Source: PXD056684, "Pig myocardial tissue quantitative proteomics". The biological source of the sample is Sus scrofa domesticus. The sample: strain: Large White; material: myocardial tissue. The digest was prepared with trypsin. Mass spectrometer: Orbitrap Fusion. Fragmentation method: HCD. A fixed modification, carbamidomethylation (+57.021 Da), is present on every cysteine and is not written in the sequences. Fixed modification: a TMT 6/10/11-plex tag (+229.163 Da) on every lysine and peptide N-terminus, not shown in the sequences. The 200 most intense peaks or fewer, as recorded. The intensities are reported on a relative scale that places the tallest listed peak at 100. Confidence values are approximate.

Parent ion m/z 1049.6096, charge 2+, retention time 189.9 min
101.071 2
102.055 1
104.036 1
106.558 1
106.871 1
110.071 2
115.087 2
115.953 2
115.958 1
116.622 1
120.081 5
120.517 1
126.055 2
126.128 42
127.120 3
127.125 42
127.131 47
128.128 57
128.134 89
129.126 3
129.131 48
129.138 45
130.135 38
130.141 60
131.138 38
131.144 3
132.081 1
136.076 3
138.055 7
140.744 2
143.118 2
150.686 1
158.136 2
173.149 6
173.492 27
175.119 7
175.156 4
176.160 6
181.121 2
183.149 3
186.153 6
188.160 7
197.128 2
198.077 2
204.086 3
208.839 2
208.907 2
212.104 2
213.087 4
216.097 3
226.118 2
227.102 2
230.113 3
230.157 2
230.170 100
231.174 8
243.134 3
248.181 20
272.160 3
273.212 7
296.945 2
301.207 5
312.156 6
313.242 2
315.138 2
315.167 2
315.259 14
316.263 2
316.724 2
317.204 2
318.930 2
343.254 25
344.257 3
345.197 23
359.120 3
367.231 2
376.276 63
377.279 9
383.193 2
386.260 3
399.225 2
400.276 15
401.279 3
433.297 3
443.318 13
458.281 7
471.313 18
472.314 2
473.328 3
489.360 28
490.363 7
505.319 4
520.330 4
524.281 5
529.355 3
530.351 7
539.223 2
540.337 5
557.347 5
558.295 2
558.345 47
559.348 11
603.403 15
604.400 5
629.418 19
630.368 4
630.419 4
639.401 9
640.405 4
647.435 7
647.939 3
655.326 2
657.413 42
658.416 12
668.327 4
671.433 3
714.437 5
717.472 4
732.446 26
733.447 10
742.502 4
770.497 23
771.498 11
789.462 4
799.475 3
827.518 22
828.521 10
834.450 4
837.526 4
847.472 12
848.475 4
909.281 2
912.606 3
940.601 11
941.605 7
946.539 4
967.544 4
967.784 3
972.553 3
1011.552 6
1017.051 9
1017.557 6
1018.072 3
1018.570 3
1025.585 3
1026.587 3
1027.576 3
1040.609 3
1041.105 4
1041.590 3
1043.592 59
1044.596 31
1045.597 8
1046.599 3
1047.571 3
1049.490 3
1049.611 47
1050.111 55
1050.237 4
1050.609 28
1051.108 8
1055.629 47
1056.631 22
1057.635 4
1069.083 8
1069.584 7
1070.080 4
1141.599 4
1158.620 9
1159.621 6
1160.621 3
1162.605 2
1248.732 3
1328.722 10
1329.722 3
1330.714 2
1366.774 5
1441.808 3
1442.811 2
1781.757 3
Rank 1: LGASVIGIDPVDENIK
Match confidence: 99%
Modifications: only the fixed ones | Elemental formula: C88[13C]8H162N20[15N]2O29 | Calculated mass: 2097.2087 Da | Intensity explained: 81% | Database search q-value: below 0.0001 | Observed mass: 2097.205 Da | Residues whose order the peaks leave open: none
Fragment annotation: y(1) 376.276, y(2) 489.360, y(3) 603.403, y(4) 732.446, y(5) 847.472, y(6) 946.539, y(7) 1043.592, y(8) 1158.620, y(10) 1328.722, y(11) 1441.808, b(1) 343.254, b(2) 400.276, b(3) 471.313, b(4) 558.345, b(5) 657.413, b(6) 770.497, b(7) 827.518, b(8) 940.601, b(9) 1055.629, b(12) 1366.774, y(4)-H2O 714.437, y(7)-H2O 1025.585, y(8)-NH3 1141.599, b(4)-H2O 540.337, b(5)-H2O 639.401, a(1) 315.259, a(3) 443.318, a(4) 530.351, a(5) 629.418, a(6) 742.502, a(8) 912.606, prec-H2O²⁺ 1040.609, prec-NH3²⁺ 1041.105, prec²⁺ 1049.611, int PV 197.128, int DP 213.087, int GAS 216.097, int DPV 312.156, int GASV 315.167, int DEN 359.120, int GIDP 383.193, int IGID 399.225, int PVDENI 668.327, imm. E 102.055, whole tag 230.170, tag reporter 126.128, tag reporter 127.120, tag reporter 127.125, tag reporter 127.131, tag reporter 128.128, tag reporter 128.134, tag reporter 129.126, tag reporter 129.131, tag reporter 129.138, tag reporter 130.135, tag reporter 130.141, tag reporter 131.138, tag reporter 131.144, whole tag iso1 231.174, a(1) iso1 316.263, b(1) iso1 344.257, y(1) iso1 377.279, b(2) iso1 401.279, b(3) iso1 472.314, y(2) iso1 490.363, b(4) iso1 559.348, a(5) iso1 630.419, b(5)-H2O iso1 640.405, b(5) iso1 658.416, y(4) iso1 733.447, b(6) iso1 771.498, b(7) iso1 828.521, y(5) iso1 848.475, b(8) iso1 941.605, y(7)-H2O iso1 1026.587, y(7) iso1 1044.596, y(7) iso2 1045.597, y(7) iso3 1046.599, prec²⁺ iso1 1050.111, prec²⁺ iso2 1050.609, prec²⁺ iso3 1051.108, b(9) iso1 1056.631, b(9) iso2 1057.635, y(8) iso1 1159.621, y(8) iso2 1160.621, y(10) iso1 1329.722, y(10) iso2 1330.714, y(11) iso1 1442.811